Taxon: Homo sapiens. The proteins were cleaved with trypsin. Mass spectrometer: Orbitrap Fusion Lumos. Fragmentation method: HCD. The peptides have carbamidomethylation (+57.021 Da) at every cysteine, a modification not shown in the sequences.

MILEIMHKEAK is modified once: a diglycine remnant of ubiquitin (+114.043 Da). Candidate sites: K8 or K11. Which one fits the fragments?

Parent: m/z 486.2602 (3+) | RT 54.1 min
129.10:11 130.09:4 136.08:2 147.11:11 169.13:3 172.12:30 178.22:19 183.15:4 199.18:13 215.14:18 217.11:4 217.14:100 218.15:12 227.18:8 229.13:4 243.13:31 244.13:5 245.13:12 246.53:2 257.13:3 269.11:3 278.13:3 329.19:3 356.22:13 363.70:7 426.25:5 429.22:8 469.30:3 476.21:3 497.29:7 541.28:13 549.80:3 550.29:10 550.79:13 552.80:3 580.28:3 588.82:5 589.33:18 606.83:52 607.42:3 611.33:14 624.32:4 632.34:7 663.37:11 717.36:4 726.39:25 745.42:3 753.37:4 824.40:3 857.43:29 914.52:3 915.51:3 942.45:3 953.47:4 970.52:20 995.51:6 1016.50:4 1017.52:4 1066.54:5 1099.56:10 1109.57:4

On the basis of y1+ at 147.11 and y2+ at 218.15, the site that fits is K8, not K11. The modification lies on K8, hence MILEIMHK(+114.04)EAK.

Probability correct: 0.99
Peak assignments: 129.10 -> y1-H2O+ | 130.09 -> y1-NH3+ | 147.11 -> y1+ | 199.18 -> internal IL-CO | 215.14 -> internal LE-CO | 217.14 -> a2+ | 218.15 -> y2+ | 227.18 -> internal IL | 243.13 -> internal LE | 245.13 -> b2+ | 269.11 -> internal MH | 329.19 -> y3-H2O+ | 356.22 -> internal ILE | 363.70 -> y5++ | 429.22 -> y6++ | 541.28 -> y8-H2O++ | 550.29 -> y8++ | 550.79 -> y8++ iso1 | 589.33 -> y4+ | 606.83 -> y9++ | 663.37 -> y10++ | 726.39 -> y5+ | 857.43 -> y6+ | 970.52 -> y7+ | 1099.56 -> y8+